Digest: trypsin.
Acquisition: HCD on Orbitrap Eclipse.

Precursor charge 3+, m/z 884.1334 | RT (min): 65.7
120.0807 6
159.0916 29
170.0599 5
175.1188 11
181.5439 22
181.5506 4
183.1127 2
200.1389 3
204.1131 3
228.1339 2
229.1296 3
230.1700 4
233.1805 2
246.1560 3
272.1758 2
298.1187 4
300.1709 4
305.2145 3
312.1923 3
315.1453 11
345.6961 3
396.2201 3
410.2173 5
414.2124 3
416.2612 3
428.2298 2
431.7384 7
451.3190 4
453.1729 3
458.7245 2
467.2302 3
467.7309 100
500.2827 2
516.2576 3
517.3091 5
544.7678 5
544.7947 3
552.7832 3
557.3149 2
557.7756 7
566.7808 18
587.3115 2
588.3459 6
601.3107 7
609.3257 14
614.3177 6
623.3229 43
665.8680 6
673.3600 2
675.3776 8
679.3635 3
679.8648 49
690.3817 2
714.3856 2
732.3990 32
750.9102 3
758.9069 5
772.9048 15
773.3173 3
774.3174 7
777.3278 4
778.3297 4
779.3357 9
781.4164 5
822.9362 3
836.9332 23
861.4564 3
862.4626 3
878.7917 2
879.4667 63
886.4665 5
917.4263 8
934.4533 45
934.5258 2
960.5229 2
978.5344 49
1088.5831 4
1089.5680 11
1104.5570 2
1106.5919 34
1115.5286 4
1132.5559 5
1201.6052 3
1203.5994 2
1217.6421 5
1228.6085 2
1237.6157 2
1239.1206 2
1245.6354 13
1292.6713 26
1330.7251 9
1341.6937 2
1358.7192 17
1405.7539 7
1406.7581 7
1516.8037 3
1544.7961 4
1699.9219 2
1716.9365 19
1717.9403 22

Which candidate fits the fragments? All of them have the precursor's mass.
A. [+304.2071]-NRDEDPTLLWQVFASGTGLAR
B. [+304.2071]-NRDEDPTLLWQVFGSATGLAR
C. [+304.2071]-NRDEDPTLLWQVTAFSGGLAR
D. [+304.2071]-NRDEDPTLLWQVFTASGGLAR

B

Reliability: very strong, 99%
Explained peaks: y1 (175.1188), y2 (246.1560), y4 (416.2612), y5 (517.3091), y6 (588.3459), y7 (675.3776), y8 (732.3990), y9 (879.4667), y10 (978.5344), y11 (1106.5919), y12 (1292.6713), y13 (1405.7539), y16 (1716.9365), b3 (690.3817), b3 2+ (345.6961), b4 2+ (410.2173), b5 (934.4533), b5 2+ (467.7309), b6 2+ (516.2576), b7 (1132.5559), b7 2+ (566.7808), b8 (1245.6354), b8 2+ (623.3229), b9 (1358.7192), b9 2+ (679.8648), b10 (1544.7961), b10 2+ (772.9048), b11 2+ (836.9332), b12 2+ (886.4665), y2-NH3 (229.1296), y5-NH3 (500.2827), y8-H2O (714.3856), y9-H2O (861.4564), y10-H2O (960.5229), y11-H2O (1088.5831), y11-NH3 (1089.5680), y11-H2O 2+ (544.7947), y16-NH3 (1699.9219), b3-NH3 (673.3600), b5-NH3 (917.4263), b5-H2O 2+ (458.7245), b7-NH3 (1115.5286), b7-H2O 2+ (557.7756), b8-NH3 (1228.6085), b8-H2O 2+ (614.3177), b9-NH3 (1341.6937), a7 (1104.5570), a8 (1217.6421), a9 (1330.7251), a10 (1516.8037), int. QV-CO (200.1389), int. QV (228.1339), int. LW-CO (272.1758), int. LW (300.1709), int. PTL (312.1923), int. WQ (315.1453), int. WQV (414.2124), int. LWQ (428.2298), Imm-F (120.0807), Imm-W (159.0916), cleaved tag (305.2145), y13 isotope (1406.7581), y16 isotope (1717.9403)